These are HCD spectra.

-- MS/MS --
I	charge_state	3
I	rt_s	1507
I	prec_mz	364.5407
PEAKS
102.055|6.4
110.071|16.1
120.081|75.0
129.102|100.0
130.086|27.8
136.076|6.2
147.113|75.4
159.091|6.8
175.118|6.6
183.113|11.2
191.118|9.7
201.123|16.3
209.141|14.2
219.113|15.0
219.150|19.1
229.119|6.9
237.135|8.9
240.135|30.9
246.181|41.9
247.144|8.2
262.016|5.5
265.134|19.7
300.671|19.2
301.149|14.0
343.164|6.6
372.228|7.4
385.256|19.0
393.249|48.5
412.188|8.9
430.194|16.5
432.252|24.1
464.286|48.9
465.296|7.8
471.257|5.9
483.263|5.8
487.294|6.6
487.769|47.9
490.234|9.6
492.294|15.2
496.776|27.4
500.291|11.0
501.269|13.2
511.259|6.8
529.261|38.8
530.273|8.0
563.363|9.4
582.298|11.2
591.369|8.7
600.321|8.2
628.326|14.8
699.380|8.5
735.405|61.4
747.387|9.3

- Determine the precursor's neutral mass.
  1090.600 Da, found by subtracting 1.00728 from the m/z and multiplying the difference by 3.

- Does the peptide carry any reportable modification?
  No, nothing to report.

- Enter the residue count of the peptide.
  Residue count: 10.

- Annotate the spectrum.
  147.113,y1 +K
246.181,y2 +V
393.249,y3 +F
464.286,y4 +A
735.405,y7 +GDV
432.252,y8 2+ +K
496.776,y9 2+ +E
229.119,b2 +VE
529.261,b5 +KGD
265.134,b5 2+
628.326,b6 +V
129.102,y1-H2O
130.086,y1-NH3
487.769,y9-H2O 2+
201.123,a2
501.269,a5
191.118,internal AF-CO
219.113,internal AF
219.150,internal FV-CO
247.144,internal FV
301.149,internal KGD
343.164,internal GDVA
430.194,internal EKGD
102.055,imm. E
120.081,imm. F

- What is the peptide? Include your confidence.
  VEKGDVAFVK
Confidence: very high, 99%

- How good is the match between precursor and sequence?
  Calculated m/z: 364.5414; error: -1.8 ppm.

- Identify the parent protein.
  Serotransferrin (TF, P02787), residues 544 to 553.

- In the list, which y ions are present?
  y1, y2, y3, y4, y7, y8 and y9.

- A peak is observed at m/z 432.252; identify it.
  The ion observed at m/z 432.252 is y8 2+. It represents the last 8 residues (KGDVAFVK), charge 2+.